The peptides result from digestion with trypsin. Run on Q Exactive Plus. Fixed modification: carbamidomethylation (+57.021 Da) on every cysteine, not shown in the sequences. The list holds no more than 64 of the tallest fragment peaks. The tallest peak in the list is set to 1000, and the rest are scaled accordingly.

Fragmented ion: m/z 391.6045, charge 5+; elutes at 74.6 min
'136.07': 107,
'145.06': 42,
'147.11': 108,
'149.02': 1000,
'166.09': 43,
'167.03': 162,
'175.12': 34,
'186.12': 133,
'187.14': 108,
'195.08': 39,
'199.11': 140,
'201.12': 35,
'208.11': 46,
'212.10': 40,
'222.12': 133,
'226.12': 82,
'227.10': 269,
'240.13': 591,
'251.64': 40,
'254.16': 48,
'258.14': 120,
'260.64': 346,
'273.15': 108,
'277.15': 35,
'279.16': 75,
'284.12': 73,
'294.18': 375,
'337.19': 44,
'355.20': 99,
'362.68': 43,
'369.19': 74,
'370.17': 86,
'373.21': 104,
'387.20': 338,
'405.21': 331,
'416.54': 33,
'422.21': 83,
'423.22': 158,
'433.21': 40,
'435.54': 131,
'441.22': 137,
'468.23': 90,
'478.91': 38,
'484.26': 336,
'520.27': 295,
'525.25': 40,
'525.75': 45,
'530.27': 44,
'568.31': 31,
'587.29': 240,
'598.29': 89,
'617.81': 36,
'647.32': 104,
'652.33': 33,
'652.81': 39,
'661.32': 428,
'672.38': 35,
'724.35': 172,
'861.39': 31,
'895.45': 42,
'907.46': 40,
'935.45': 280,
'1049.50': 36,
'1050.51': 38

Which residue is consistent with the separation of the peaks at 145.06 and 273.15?
The two peaks differ by 128.09; this matches lysine (K), residue mass 128.09.

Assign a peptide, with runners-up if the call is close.
SGKNPNHFRPEGLPEKF
Estimated confidence: 0.99

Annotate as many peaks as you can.
145.06 (b2); 166.09 (y1); 186.12 (internal GK); 199.11 (internal PE-CO); 212.10 (internal NP); 227.10 (internal PE); 240.13 (internal EK-H2O); 251.64 (y4-H2O^2); 254.16 (internal RP); 258.14 (internal EK); 260.64 (y4^2); 273.15 (b3); 277.15 (y2-NH3); 284.12 (internal PEG); 294.18 (y2); 337.19 (internal PEK-H2O); 355.20 (internal PEK); 369.19 (b4-H2O); 370.17 (b4-NH3); 387.20 (b4); 405.21 (y3-H2O); 422.21 (b11^3); 423.22 (y3); 441.22 (b12^3); 478.91 (b13^3); 484.26 (b5); 520.27 (y4); 530.27 (internal FRPE); 598.29 (b6); 652.33 (internal PNHFR); 652.81 (b12-NH3^2); 661.32 (b12^2)